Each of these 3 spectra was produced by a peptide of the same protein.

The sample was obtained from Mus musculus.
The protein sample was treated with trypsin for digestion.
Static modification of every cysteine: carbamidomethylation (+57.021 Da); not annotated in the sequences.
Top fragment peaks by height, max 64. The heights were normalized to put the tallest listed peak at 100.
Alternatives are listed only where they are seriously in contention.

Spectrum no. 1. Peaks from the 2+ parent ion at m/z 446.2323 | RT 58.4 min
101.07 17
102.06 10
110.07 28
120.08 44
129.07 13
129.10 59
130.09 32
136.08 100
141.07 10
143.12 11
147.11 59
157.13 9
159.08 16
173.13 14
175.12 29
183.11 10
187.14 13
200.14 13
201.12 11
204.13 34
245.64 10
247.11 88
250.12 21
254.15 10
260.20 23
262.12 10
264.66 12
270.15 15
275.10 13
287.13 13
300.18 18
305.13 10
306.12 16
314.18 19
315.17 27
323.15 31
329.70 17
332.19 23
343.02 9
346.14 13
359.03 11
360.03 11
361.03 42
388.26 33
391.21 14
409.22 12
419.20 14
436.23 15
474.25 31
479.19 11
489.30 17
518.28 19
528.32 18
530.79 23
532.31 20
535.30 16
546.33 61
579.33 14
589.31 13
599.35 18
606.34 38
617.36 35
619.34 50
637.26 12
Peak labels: 101.07 -> imm. Q | 129.10 -> y1-H2O | 130.09 -> y1-NH3 | 136.08 -> imm. Y | 147.11 -> y1 | 247.11 -> a2 | 260.20 -> y2 | 264.66 -> y6-H2O^2+ | 275.10 -> b2 | 287.13 -> AGTG internal | 300.18 -> y7-H2O^2+ | 346.14 -> b3 | 388.26 -> y4 | 489.30 -> y5 | 528.32 -> y6-H2O | 546.33 -> y6 | 599.35 -> y7-H2O | 617.36 -> y7
Candidates, best first:
- [Gln->pyro-Glu]-QYAGTGALK [99%]

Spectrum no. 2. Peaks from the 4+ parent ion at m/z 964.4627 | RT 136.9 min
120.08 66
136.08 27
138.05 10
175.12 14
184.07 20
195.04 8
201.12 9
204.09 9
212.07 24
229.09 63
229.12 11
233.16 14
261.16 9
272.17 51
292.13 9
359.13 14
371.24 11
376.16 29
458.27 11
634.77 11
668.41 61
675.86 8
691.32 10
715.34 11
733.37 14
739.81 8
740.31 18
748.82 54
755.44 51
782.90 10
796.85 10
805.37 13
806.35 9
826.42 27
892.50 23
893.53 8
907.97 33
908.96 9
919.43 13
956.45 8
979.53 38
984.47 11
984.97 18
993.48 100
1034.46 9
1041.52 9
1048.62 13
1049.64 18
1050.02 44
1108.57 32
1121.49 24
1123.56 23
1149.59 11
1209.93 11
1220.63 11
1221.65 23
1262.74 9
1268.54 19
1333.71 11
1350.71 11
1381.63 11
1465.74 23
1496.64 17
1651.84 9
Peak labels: 120.08 -> imm. F | 136.08 -> imm. Y | 175.12 -> y1 | 201.12 -> SI internal | 212.07 -> b2-NH3 | 229.09 -> b2 | 229.12 -> ID internal | 233.16 -> LF-CO internal | 261.16 -> LF internal | 272.17 -> y2 | 359.13 -> b3-NH3 | 371.24 -> y3 | 376.16 -> b3 | 458.27 -> y4 | 634.77 -> b11^2+ | 668.41 -> y6 | 675.86 -> y12^2+ | 691.32 -> b12^2+ | 733.37 -> y13^2+ | 739.81 -> b13-H2O^2+ | 740.31 -> b13-NH3^2+ | 748.82 -> b13^2+ | 755.44 -> y7 | 782.90 -> y14^2+ | 796.85 -> b14-NH3^2+ | 805.37 -> b14^2+ | 826.42 -> y15^2+ | 892.50 -> y8 | 956.45 -> y17-NH3^2+ | 979.53 -> y9 | 984.47 -> y18-H2O^2+ | 984.97 -> y18-NH3^2+ | 993.48 -> y18^2+ | 1041.52 -> y19-NH3^2+ | 1050.02 -> y19^2+ | 1108.57 -> y10 | 1123.56 -> y20^2+ | 1221.65 -> y11 | 1268.54 -> b11 | 1350.71 -> y12 | 1381.63 -> b12 | 1465.74 -> y13 | 1496.64 -> b13 | 1651.84 -> y15
Candidates, best first:
- NNFSDGFRQDSIDLFLGNYSVDELESHSPLSVPR [99%]

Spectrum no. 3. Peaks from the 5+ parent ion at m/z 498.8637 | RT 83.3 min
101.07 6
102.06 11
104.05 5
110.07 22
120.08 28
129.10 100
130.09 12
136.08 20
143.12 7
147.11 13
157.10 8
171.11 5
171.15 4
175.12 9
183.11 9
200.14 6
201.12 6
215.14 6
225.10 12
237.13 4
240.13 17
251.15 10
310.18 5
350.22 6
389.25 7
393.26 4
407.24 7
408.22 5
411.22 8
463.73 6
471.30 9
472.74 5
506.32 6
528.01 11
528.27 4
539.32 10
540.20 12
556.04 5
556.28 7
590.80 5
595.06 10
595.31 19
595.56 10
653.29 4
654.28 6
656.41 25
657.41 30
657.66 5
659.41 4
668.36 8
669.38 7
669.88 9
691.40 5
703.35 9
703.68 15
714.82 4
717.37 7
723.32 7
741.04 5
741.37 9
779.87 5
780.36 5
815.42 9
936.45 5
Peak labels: 101.07 -> imm. Q | 102.06 -> imm. E | 110.07 -> imm. H | 120.08 -> imm. F | 129.10 -> y1-H2O | 130.09 -> y1-NH3 | 136.08 -> imm. Y | 143.12 -> a2 | 147.11 -> y1 | 171.11 -> b2 | 310.18 -> y2 | 350.22 -> VLH internal | 407.24 -> GVLH internal | 408.22 -> y6^2+ | 411.22 -> y3 | 463.73 -> y7-H2O^2+ | 472.74 -> y7^2+ | 539.32 -> y4 | 657.66 -> y16^3+ | 668.36 -> y5 | 703.35 -> y17^3+ | 703.68 -> y17^3+ isotope | 714.82 -> y11-NH3^2+ | 723.32 -> y11^2+ | 741.04 -> y18^3+ | 741.37 -> y18^3+ isotope | 779.87 -> y12^2+ | 815.42 -> y6 | 936.45 -> y15^2+
Candidates, best first:
- LGVLHVGQKLEEQDEFEKTYK [99%]

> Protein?
Phosphatidylinositol-3-phosphatase SAC1 (Sacm1l, Q9EP69).

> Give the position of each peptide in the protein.
LGVLHVGQKLEEQDEFEKTYK (415-435), QYAGTGALK (448-456), NNFSDGFRQDSIDLFLGNYSVDELESHSPLSVPR (484-517).

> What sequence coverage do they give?
The coverage comes to 64 of 587 residues, or 11%.